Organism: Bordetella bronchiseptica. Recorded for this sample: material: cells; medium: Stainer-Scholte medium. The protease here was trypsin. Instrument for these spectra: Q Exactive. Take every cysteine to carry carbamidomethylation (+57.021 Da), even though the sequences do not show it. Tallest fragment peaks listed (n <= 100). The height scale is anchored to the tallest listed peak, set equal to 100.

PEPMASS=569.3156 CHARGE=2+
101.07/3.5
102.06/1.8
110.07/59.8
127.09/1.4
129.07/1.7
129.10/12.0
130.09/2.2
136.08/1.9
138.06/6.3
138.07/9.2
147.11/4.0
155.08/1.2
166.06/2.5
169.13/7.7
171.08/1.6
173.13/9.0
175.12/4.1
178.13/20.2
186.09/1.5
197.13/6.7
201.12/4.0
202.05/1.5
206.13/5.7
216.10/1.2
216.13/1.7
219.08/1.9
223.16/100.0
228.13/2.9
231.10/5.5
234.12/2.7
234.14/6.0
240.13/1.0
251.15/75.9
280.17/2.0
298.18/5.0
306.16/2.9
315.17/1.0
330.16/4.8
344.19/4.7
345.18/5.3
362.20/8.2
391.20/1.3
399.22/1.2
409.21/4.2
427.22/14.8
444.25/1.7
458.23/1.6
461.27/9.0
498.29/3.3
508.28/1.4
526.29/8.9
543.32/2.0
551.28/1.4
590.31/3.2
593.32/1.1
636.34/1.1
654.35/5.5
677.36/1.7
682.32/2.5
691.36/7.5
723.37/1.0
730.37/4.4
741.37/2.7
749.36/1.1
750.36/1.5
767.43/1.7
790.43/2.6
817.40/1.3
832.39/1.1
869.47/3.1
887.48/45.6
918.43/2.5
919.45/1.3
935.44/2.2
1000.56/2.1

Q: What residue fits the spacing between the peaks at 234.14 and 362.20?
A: Gap: 128.06 | Match: glutamine (Q) | Residue mass: 128.06

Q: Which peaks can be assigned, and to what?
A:
147.11	y1 +K
234.14	y2 +S
362.20	y3 +Q
461.27	y4 +V
590.31	y5 +E
691.36	y6 +T
790.43	y7 +V
887.48	y8 +P
444.25	y8^2
1000.56	y9 +L
251.15	b2 +HL
677.36	b6
129.10	y1-H2O
130.09	y1-NH3
216.13	y2-H2O
344.19	y3-H2O
345.18	y3-NH3
869.47	y8-H2O
223.16	a2
169.13	int(PV-CO)
173.13	int(VT-CO)
197.13	int(PV)
201.12	int(VT)
216.10	int(QS)
228.13	int(VQ)
231.10	int(TE)
280.17	int(PVT-H2O)
298.18	int(PVT)
315.17	int(VQS)
330.16	int(VTE)
427.22	int(PVTE)
458.23	int(TEVQ)
526.29	int(PVTEV)
654.35	int(PVTEVQ)
101.07	Imm-Q
102.06	Imm-E
110.07	Imm-H

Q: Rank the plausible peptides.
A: {"HLPVTEVQSK": 0.99}

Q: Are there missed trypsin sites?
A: It has none.